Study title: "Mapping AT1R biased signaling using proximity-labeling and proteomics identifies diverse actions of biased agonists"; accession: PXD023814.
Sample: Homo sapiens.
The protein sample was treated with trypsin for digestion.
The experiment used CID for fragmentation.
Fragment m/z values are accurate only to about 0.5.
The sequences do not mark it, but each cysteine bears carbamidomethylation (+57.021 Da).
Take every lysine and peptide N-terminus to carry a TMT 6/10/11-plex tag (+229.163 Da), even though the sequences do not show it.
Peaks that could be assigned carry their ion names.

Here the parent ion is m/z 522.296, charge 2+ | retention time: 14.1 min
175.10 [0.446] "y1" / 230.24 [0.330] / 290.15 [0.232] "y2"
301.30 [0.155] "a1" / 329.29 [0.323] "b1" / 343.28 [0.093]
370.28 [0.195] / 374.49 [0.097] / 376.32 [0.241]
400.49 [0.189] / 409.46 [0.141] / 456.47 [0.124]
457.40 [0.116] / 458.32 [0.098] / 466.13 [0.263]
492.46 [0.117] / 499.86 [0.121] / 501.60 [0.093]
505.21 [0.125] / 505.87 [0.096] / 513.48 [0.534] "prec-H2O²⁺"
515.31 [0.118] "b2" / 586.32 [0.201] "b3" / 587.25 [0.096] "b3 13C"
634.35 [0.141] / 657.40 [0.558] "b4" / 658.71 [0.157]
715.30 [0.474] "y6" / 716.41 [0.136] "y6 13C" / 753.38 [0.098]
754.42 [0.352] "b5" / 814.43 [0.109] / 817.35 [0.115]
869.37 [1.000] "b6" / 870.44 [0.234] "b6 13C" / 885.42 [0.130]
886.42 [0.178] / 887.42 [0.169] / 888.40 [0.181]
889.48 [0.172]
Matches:
* VWAAPDR (high)
Chemical formula: C45[13C]4H75N12[15N]O12
Theoretical neutral mass: 1042.5763 Da
Cleavages seen: 6 of 6
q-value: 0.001
From protein: Ubiquitin carboxyl-terminal hydrolase 19 (USP19, O94966)
Protein positions: 929-935
Neutral mass: 1042.577 Da
Order not shown by the fragments: none